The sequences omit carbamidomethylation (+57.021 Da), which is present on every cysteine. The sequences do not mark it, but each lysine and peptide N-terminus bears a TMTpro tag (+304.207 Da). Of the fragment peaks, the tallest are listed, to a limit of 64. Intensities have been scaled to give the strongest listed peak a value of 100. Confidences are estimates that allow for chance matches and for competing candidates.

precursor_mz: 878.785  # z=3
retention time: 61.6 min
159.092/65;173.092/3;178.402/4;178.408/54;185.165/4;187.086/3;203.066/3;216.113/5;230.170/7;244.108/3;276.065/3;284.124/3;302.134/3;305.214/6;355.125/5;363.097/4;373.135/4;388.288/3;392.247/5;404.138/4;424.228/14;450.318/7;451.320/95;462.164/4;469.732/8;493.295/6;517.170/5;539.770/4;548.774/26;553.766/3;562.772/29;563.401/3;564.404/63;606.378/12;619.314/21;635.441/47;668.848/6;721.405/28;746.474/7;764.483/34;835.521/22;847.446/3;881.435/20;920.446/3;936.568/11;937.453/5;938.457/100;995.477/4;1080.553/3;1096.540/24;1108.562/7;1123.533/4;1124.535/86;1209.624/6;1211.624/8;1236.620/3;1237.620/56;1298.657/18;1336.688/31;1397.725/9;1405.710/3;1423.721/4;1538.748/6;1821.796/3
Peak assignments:
451.320 y1
564.404 y2
635.441 y3
764.483 y4
835.521 y5
936.568 y6
1211.624 y8
1298.657 y9
1397.725 y10
392.247 b1
493.295 b2
606.378 b3
721.405 b4
881.435 b5
938.457 b6
1124.535 b7
1237.620 b8
1336.688 b9
1423.721 b10
1538.748 b11
746.474 y4-18
920.446 b6-18
1405.710 b10-18
1096.540 a7
1209.624 a8
173.092 TA internal
203.066 SD internal
216.113 GW-28 internal
244.108 GW internal
276.065 DC internal
284.124 VSD-18 internal
302.134 VSD internal
363.097 SDC internal
404.138 CGW internal
462.164 VSDC internal
159.092 immonium W
305.214 tag ion
Best match: STLDCGWIVSDCTAEALK (confidence 0.99)
PTMs: only the fixed ones | Calculated mass: 2633.3326 Da | Explained intensity: 77% | Bond coverage: 17 of 17 | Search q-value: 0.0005 | Protein: Lanosterol synthase (LSS, P48449) | Organism: Homo sapiens | Measured neutral mass: 2633.333 Da | Specificity: one end was not made by the enzyme

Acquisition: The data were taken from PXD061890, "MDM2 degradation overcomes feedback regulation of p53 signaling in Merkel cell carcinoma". The sample derives from Homo sapiens. Digestion was done with trypsin. For these measurements the instrument was Orbitrap Fusion Lumos and fragmentation was done by HCD.